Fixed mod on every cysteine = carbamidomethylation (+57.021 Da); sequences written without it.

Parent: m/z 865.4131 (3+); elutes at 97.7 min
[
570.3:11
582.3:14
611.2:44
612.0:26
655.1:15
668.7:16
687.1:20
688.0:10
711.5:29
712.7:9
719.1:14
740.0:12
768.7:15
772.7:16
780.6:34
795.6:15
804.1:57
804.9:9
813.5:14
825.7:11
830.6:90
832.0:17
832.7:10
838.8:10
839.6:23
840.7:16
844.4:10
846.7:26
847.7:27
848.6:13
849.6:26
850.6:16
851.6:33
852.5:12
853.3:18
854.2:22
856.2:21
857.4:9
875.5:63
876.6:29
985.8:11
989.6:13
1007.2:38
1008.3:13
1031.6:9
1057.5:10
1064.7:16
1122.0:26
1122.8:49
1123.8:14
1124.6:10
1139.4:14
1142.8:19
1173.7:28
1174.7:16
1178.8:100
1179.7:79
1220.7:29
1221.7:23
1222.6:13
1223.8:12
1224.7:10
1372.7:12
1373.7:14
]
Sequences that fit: {"THIDDWENCHLGQIPASAMVTAK": "probable"}
Formula: C111H172N32O36S2 | Bonds covered: 9 of 22 | Precursor neutral mass: 2593.217 Da | Order not shown by the fragments: T1-H2, W6-E7, N8-L11, P15-K23
Annotated peaks:
y9: 875.5
y12: 1173.7
y16(2+): 849.6
y18(2+): 1007.2
y19(2+): 1064.7
y20(2+): 1122.0
y21(2+): 1178.8
b5: 582.3
b11(2+): 711.5
b12(2+): 740.0
b13(2+): 804.1
b14-18(2+): 851.6
y9 isotope: 876.6
y12 isotope: 1174.7

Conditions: In terms of species, the sample is from Magallana gigas. The sample: material: gill mitochondria; extract: phosphoprotein-enriched mitochondrial proteins. Digestion enzyme: trypsin. Fragmentation | CID. MS2 resolution: low (0.5 m/z tolerance).